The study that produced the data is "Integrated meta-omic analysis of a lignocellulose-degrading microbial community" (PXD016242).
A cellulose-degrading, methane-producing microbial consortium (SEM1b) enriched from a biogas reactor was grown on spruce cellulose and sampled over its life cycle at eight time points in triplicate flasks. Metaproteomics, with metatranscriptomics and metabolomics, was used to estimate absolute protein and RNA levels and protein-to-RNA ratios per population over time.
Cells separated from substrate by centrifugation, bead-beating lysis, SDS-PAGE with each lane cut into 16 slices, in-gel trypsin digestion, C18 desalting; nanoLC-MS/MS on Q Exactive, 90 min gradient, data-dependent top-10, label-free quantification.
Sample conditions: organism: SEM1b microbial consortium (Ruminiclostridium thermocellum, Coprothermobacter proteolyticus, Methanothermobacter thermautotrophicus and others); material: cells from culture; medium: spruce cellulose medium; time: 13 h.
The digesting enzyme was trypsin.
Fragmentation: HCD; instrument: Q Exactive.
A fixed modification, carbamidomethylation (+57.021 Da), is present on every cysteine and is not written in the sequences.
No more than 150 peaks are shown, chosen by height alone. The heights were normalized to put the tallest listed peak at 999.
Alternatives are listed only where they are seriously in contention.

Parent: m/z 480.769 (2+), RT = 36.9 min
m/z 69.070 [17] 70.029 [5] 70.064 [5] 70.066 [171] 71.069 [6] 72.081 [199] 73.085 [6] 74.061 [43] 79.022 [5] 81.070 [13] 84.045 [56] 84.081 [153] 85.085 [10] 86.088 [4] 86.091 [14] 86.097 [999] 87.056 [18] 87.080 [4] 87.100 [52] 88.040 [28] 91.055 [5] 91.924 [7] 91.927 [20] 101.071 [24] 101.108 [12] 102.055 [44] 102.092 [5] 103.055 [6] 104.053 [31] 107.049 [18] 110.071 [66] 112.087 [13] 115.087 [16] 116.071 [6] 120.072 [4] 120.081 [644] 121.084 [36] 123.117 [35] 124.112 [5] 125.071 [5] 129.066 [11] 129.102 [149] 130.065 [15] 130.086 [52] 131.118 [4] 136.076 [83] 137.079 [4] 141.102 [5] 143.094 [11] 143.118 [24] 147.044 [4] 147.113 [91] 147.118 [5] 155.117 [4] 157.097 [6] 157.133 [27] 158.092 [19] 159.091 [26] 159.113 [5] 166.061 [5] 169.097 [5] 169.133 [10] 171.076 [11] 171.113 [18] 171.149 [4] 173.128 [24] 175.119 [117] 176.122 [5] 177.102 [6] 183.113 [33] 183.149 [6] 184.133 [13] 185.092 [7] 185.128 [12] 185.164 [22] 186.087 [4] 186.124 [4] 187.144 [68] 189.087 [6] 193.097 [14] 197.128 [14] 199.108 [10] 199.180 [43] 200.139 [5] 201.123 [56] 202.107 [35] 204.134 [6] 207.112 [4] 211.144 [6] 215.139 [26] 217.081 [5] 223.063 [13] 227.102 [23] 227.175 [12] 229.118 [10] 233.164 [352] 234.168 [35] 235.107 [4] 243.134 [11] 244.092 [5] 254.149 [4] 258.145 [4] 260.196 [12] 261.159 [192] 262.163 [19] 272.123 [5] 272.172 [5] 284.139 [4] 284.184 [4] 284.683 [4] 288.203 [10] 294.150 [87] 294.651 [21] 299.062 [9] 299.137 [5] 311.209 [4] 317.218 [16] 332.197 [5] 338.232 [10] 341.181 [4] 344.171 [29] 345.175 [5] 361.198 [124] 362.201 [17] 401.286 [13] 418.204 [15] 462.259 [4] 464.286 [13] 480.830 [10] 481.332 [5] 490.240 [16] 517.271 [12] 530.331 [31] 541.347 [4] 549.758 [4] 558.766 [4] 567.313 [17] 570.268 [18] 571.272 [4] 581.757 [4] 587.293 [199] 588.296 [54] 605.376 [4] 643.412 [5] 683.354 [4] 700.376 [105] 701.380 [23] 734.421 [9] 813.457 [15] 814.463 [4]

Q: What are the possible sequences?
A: FLLPEWR, high

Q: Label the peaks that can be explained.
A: imm P at 70.066, imm P M+1 at 71.069, imm E-H2O at 84.045, imm L/I at 86.097, imm L/I M+1 at 87.100, imm E at 102.055, imm R-NH3 at 112.087, imm F at 120.081, imm F M+1 at 121.084, y1-NH3 at 158.092, imm W at 159.091, y1 at 175.119, y1 M+1 at 176.122, int. LP-CO at 183.149, int. PE-CO at 199.108, int. LL-CO at 199.180, int. LP at 211.144, int. PE at 227.102, int. LL at 227.175, a2 at 233.164, a2 M+1 at 234.168, b2 at 261.159, b2 M+1 at 262.163, y4 2+ at 294.150, y4 2+ M+1 at 294.651, y2-NH3 at 344.171, y2-NH3 M+1 at 345.175, y2 at 361.198, y2 M+1 at 362.201, y3 at 490.240, y4-NH3 at 570.268, y4-NH3 M+1 at 571.272, y4 at 587.293, y4 M+1 at 588.296, y5-NH3 at 683.354, y5 at 700.376, y5 M+1 at 701.380, y6 at 813.457, y6 M+1 at 814.463